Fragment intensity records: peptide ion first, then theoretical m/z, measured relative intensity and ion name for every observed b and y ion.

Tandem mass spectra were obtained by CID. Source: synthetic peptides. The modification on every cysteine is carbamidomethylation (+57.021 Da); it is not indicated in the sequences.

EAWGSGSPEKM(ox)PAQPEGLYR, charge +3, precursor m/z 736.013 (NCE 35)
862.442|100 y7
508.288|97 y4
910.436|89 y17(2+)
515.769|85 y9(2+)
766.382|81 y13(2+)
838.409|67 y15(2+)
1030.532|56 y9
672.798|45 b13(2+)
717.856|43 y12(2+)
881.925|41 y16(2+)
809.898|38 y14(2+)
1176.499|28 b11
675.273|27 b7
367.695|27 y6(2+)
589.287|27 y10(2+)
588.753|21 b11(2+)
1177.567|17 y10
1029.464|16 b10
637.280|16 b12(2+)
637.330|16 y5
901.369|15 b9
653.335|15 y11(2+)
338.182|14 y2
444.188|10 b4
531.220|9 b5
933.479|9 y8
934.928|7 b18(2+)
1344.589|7 b13
387.166|6 b3
878.386|6 b17(2+)
431.725|5 y7(2+)
1016.459|5 b19(2+)
1472.647|5 b14
849.875|4 b16(2+)
451.266|3 y3
1038.994|3 y19(2+)
772.326|3 b8
467.243|2 y8(2+)
515.235|2 b10(2+)
1273.552|2 b12
226.137|1 y3(2+)
785.354|1 b15(2+)
1675.811|1 y15

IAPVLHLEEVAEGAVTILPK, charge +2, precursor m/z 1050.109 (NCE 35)
958.049|100 y18(2+)
1355.742|67 y13
993.567|65 y19(2+)
998.588|63 y10
1101.630|61 b10
803.446|57 y15(2+)
798.508|51 y8
1097.656|47 y11
1172.667|46 b11
1002.562|45 b9
1301.710|45 b12
744.477|44 b7
1468.826|41 y14
927.551|36 y9
928.530|33 b18(2+)
1528.837|32 b15
1605.885|32 y15
1226.699|31 y12
977.056|29 b19(2+)
1856.053|27 b18
1429.769|27 b14
873.519|25 b8
357.250|25 y3
670.450|25 y6
815.446|25 b16(2+)
571.381|24 y5
1742.969|23 b17
715.388|21 b14(2+)
631.393|18 b6
859.988|15 y16(2+)
741.487|13 y7
1629.885|12 b16
1358.731|11 b13
679.869|10 b13(2+)
1718.969|8 y16
494.334|7 b5
678.374|7 y13(2+)
381.250|6 b4
551.319|6 b10(2+)
909.522|6 y17(2+)
1818.037|4 y17
549.332|4 y11(2+)
871.988|1 b17(2+)

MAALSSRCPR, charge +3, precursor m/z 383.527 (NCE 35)
509.267|100 y9(2+)
473.748|98 y8(2+)
474.238|98 b5
203.085|9 b2
175.119|8 y1
438.229|7 y7(2+)
439.205|4 b8(2+)
274.122|3 b3
338.171|1 y5(2+)
359.189|1 b7(2+)
432.202|1 y3
272.172|1 y2
294.655|1 y4(2+)
588.303|1 y4
381.687|1 y6(2+)
717.371|1 b7

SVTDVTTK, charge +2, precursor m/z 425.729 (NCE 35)
664.351|100 y6
187.108|24 b2
563.304|5 y5
288.155|2 b3
332.679|2 y6(2+)
147.113|1 y1
349.208|1 y3
502.251|1 b5
603.298|1 b6
448.277|1 y4
403.182|1 b4
382.213|1 y7(2+)
704.346|1 b7
248.160|1 y2
763.420|1 y7
282.155|1 y5(2+)
224.642|1 y4(2+)

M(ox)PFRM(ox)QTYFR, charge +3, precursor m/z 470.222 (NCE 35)
631.311|100 y9(2+)
582.785|90 y8(2+)
485.251|43 y3
509.250|40 y7(2+)
586.298|24 y4
322.187|16 y2
462.707|15 b7(2+)
245.095|11 b2
348.154|9 b5(2+)
392.164|8 b3
714.357|8 y5
293.653|5 y4(2+)
175.119|5 y1
544.239|4 b8(2+)
548.265|3 b4
357.682|3 y5(2+)
274.636|3 b4(2+)
243.129|2 y3(2+)
695.300|2 b5
617.773|2 b9(2+)
861.392|1 y6
823.359|1 b6
1087.470|1 b8
924.407|1 b7

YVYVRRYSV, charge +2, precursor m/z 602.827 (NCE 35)
544.288|100 b8(2+)
419.240|43 b6(2+)
263.139|35 b2
524.283|22 y4
471.761|19 y7(2+)
426.202|14 b3
500.772|12 b7(2+)
681.372|11 b5
521.296|9 y8(2+)
525.271|8 b4
390.230|6 y6(2+)
942.516|5 y7
205.118|4 y2
368.182|4 y3
340.696|4 y5(2+)
341.190|4 b5(2+)
837.473|3 b6
680.384|2 y5
779.452|2 y6
1041.584|1 y8
1087.568|1 b8

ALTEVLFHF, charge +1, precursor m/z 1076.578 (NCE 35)
911.499|100 b8
774.440|18 b7
563.298|15 y4
627.371|14 b6
450.214|13 y3
662.366|10 y5
514.287|7 b5
892.456|7 y7
415.219|4 b4
303.145|3 y2
791.409|2 y6
1005.540|1 y8

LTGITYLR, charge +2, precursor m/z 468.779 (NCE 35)
722.420|100 y6
552.314|67 y4
215.139|30 b2
385.245|21 b4
451.266|20 y3
823.467|10 y7
412.237|6 y7(2+)
665.398|5 y5
272.160|5 b3
486.292|4 b5
288.203|3 y2
175.119|2 y1
649.356|1 b6
762.440|1 b7
361.713|1 y6(2+)
276.661|1 y4(2+)
333.203|1 y5(2+)

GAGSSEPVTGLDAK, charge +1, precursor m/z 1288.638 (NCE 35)
800.451|100 y8
1071.495|76 b12
1160.579|35 y12
604.330|32 y6
1142.532|17 b13
956.468|11 b11
503.282|10 y5
1016.526|9 y10
929.494|8 y9
786.363|8 b9
685.315|7 b8
1103.558|7 y11
586.247|5 b7
843.384|3 b10
1231.616|3 y13
703.398|1 y7
446.261|1 y4
489.194|1 b6

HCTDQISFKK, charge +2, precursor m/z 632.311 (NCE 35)
966.525|100 y8
563.782|88 y9(2+)
1126.556|61 y9
989.415|58 b8
298.097|51 b2
514.171|49 b4
750.451|46 y6
509.308|40 y4
755.314|39 b6
1117.510|37 b9
842.346|23 b7
865.478|20 y7
559.258|11 b9(2+)
422.276|11 y3
642.230|10 b5
275.208|9 y2
399.145|4 b3
378.161|2 b6(2+)
421.677|1 b7(2+)
495.211|1 b8(2+)
483.766|1 y8(2+)
433.243|1 y7(2+)
311.700|1 y5(2+)
321.619|1 b5(2+)

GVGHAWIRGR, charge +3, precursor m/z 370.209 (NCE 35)
476.765|100 y8(2+)
379.725|8 y6(2+)
448.254|8 y7(2+)
351.178|7 b4
157.097|3 b2
361.193|3 b7(2+)
344.206|2 y5(2+)
214.119|1 b3
526.299|1 y9(2+)
467.754|1 b9(2+)
175.119|1 y1
422.215|1 b5
439.243|1 b8(2+)
232.140|1 y2
501.326|1 y4
251.166|1 y4(2+)
687.405|1 y5
608.294|1 b6
758.442|1 y6
721.378|1 b7
388.242|1 y3
176.092|1 b4(2+)
304.651|1 b6(2+)

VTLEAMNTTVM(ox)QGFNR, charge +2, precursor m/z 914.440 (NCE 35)
768.346|100 y6
867.414|50 y7
1183.552|46 y10
860.418|45 b8
493.252|43 y4
1069.510|40 y9
968.462|36 y8
621.310|30 y5
1207.570|24 b11
1060.534|23 b10
759.371|21 b7
1314.593|20 y11
1385.630|16 y12
1335.628|15 b12
814.382|15 y14(2+)
757.840|13 y13(2+)
645.328|13 b6
514.287|12 b5
443.250|9 b4
289.162|8 y2
1392.650|8 b13
1653.761|8 b15
961.466|8 b9
1539.718|8 b14
693.319|6 y12(2+)
1514.673|4 y13
436.230|4 y3
535.258|4 y9(2+)
1627.757|3 y14
592.280|2 y10(2+)
314.207|2 b3

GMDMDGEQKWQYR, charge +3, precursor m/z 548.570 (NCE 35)
728.320|100 y11(2+)
670.806|13 y10(2+)
605.286|10 y9(2+)
189.069|3 b2
304.096|3 b3
652.320|2 y4
653.763|2 b11(2+)
466.241|2 y3
435.137|1 b4
454.741|1 y6(2+)
589.734|1 b10(2+)
338.182|1 y2
390.711|1 y5(2+)
496.694|1 b9(2+)
326.664|1 y4(2+)
736.228|1 b7
780.415|1 y5
607.185|1 b6
864.286|1 b8
175.119|1 y1
519.262|1 y7(2+)
992.381|1 b9
735.295|1 b12(2+)
793.840|1 y12(2+)
233.624|1 y3(2+)
908.474|1 y6
1178.460|1 b10
547.773|1 y8(2+)
1037.516|1 y7
1209.565|1 y9
1340.605|1 y10

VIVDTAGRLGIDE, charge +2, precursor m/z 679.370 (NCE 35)
1095.652|100 b11
759.400|88 y7
812.462|75 b8
925.547|69 b9
1145.580|60 y11
605.843|59 b12(2+)
263.087|51 y2
546.277|49 y5
982.568|44 b10
573.293|39 y11(2+)
1046.511|39 y10
830.437|35 y8
599.340|33 b6
931.484|22 y9
433.193|21 y4
548.330|20 b11(2+)
528.303|16 b5
702.378|16 y6
491.788|12 b10(2+)
213.160|11 b2
376.171|11 y3
656.361|9 b7
427.255|7 b4
312.228|7 b3
1210.679|6 b12
466.246|3 y9(2+)
629.836|2 y12(2+)
463.277|1 b9(2+)
1258.664|1 y12
523.759|1 y10(2+)
406.735|1 b8(2+)
380.203|1 y7(2+)